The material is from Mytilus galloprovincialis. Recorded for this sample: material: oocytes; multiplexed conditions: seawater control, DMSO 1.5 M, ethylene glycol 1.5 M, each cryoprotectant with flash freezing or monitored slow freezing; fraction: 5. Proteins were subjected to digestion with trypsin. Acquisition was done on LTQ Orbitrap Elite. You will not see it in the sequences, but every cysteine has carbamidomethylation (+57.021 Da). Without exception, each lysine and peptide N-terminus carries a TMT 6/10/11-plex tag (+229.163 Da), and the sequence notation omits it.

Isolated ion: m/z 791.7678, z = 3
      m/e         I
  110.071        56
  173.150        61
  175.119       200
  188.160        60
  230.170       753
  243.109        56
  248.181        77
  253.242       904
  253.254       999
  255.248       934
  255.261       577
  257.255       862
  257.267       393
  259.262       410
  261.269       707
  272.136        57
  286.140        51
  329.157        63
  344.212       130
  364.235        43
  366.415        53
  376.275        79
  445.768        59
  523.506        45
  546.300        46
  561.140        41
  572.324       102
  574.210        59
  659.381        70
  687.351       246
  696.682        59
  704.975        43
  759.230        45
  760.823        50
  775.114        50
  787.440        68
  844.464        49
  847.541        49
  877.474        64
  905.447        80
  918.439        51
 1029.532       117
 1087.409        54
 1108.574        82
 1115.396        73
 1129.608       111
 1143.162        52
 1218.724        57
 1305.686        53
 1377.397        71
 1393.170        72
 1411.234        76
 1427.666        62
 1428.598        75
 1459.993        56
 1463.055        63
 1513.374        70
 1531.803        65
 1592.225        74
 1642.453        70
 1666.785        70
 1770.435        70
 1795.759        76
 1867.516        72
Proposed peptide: NIDDSNKVNQQLSLGNR
Estimated probability: 90%
Alternatives: n/a
Mods: only the fixed ones
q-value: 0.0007
From protein: CDV3-like protein (MGAL_10B034411, A0A8B6FRT1)
Protein positions: 231-247
Taxon: Mytilus galloprovincialis
Residues the ladder does not order: I2-D3, S5-Q10, S13-N16
Labelled peaks:
- 175.119: y1
- 546.300: y5
- 659.381: y6
- 787.440: y7
- 344.212: b1
- 572.324: b3
- 687.351: b4
- 272.136: y2-NH3
- 329.157: y3-NH3
- 230.170: cleaved tag